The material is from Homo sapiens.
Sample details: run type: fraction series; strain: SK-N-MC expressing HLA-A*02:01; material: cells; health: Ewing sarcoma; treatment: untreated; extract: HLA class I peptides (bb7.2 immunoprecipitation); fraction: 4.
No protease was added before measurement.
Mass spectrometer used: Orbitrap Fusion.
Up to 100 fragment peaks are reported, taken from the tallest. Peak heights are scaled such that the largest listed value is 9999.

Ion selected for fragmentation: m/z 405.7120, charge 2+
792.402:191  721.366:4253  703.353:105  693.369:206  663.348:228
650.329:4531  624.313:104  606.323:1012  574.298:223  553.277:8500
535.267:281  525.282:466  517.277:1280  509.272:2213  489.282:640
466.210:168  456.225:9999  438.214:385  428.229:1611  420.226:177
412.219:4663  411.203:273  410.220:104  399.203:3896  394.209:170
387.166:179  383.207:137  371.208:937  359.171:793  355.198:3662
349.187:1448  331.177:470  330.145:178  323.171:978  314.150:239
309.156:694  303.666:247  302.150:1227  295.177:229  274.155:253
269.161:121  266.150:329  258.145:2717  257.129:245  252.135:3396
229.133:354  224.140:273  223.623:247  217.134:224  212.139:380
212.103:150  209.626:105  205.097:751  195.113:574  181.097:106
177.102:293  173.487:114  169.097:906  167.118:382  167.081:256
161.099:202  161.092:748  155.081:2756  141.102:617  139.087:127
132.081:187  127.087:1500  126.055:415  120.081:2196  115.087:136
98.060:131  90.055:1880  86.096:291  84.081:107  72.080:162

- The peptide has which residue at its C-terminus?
  Alanine, i.e. A.

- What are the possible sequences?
  FGPPGPPAA
Probability correct: 99%

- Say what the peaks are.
  90.055 y1; 120.081 immonium F; 127.087 GP-CO internal; 141.102 PA-CO internal; 155.081 GP internal; 161.092 y2; 167.118 PP-CO internal; 169.097 PA internal; 177.102 a2; 195.113 PP internal; 205.097 b2; 252.135 GPP internal; 258.145 y3; 266.150 PPA internal; 274.155 a3; 302.150 b3; 309.156 GPPG internal; 323.171 GPPA internal; 349.187 PPGP internal; 355.198 y4; 371.208 a4; 399.203 b4; 412.219 y5; 420.226 PGPPA internal; 428.229 a5; 438.214 b5-H2O; 456.225 b5; 509.272 y6; 517.277 PPGPPA internal; 525.282 a6; 535.267 b6-H2O; 553.277 b6; 606.323 y7; 650.329 b7; 663.348 y8; 693.369 a8; 703.353 b8-H2O; 721.366 b8

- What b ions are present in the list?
  b2, b3, b4, b5, b6, b7 and b8.

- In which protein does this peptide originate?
  Inter-alpha-trypsin inhibitor heavy chain H4 (ITIH4, Q3T052, Bos taurus), residues 651 to 659.

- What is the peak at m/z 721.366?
  m/z 721.366 = b8; the first 8 residues (FGPPGPPA), charge 1+.